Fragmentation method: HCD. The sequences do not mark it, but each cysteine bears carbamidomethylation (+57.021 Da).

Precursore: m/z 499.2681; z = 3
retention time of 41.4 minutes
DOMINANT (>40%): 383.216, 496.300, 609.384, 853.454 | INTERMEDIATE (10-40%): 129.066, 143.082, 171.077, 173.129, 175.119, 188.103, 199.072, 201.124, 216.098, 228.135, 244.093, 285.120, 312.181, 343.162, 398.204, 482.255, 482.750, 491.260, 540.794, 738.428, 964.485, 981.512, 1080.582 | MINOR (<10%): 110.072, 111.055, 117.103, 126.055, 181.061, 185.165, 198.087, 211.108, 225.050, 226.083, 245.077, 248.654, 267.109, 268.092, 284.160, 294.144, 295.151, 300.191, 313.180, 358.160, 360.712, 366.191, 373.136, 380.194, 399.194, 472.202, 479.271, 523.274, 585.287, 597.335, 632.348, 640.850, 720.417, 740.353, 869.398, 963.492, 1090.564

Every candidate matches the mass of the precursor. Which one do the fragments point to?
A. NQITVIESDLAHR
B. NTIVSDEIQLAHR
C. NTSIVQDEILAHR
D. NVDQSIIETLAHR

NTSIVQDEILAHR, choice C.

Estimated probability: 0.99
Peak annotations: y1+ (175.119); y2+ (312.181); y3+ (383.216); y4+ (496.300); y4++ (248.654); y5+ (609.384); y6+ (738.428); y7+ (853.454); y8+ (981.512); y8++ (491.260); y9+ (1080.582); y9++ (540.794); y10++ (597.335); y11++ (640.850); b2+ (216.098); y2-NH3+ (295.151); y3-NH3+ (366.191); y4-NH3+ (479.271); y6-H2O+ (720.417); y6-H2O++ (360.712); y8-NH3+ (964.485); y8-H2O++ (482.255); y8-NH3++ (482.750); b2-H2O+ (198.087); b2-NH3+ (199.072); b3-H2O+ (285.120); b4-H2O+ (398.204); b7-H2O+ (740.353); b8-H2O+ (869.398); a2+ (188.103); internal-SI-CO (173.129); internal-SI (201.124); internal-VQ (228.135); internal-QD (244.093); internal-DE (245.077); internal-SIV (300.191); internal-VQD (343.162); internal-DEI (358.160); internal-QDE (373.136); internal-VQDE (472.202); imm H (110.072)